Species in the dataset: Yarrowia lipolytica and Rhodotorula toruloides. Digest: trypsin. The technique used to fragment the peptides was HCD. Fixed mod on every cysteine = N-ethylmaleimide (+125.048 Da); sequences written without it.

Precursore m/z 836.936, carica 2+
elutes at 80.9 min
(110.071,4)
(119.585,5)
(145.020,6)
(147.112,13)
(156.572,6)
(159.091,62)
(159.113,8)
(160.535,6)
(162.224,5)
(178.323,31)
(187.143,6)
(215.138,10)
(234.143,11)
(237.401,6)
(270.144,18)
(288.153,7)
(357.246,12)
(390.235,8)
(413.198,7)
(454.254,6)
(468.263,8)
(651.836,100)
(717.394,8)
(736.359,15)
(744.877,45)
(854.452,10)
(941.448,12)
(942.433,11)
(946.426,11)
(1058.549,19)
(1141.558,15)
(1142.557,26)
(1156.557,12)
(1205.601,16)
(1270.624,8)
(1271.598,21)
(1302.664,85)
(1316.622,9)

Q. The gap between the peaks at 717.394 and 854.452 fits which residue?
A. The spacing comes out at 137.058. That corresponds to histidine (H), residue mass 137.059.

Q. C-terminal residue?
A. K (lysine).

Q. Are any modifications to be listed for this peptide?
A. No modifications to list.

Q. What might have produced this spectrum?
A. ALWPFGFHATGMPIK (99%)

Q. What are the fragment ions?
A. 110.071 -> imm H; 147.112 -> y1+; 159.091 -> imm W; 357.246 -> y3+; 468.263 -> b4+; 651.836 -> y12++; 717.394 -> y7+; 736.359 -> y13-NH3++; 744.877 -> y13++; 854.452 -> y8+; 1058.549 -> y10+; 1205.601 -> y11+; 1302.664 -> y12+; 1316.622 -> b12+

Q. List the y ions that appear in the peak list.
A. y1, y3, y7, y8, y10, y11, y12 and y13.

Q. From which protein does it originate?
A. leucine--tRNA ligase (Rt10032_c11g4397, A0A511KJ46, Rhodotorula toruloides), residues 116 to 130 (not unique: other genes encoding it, 2).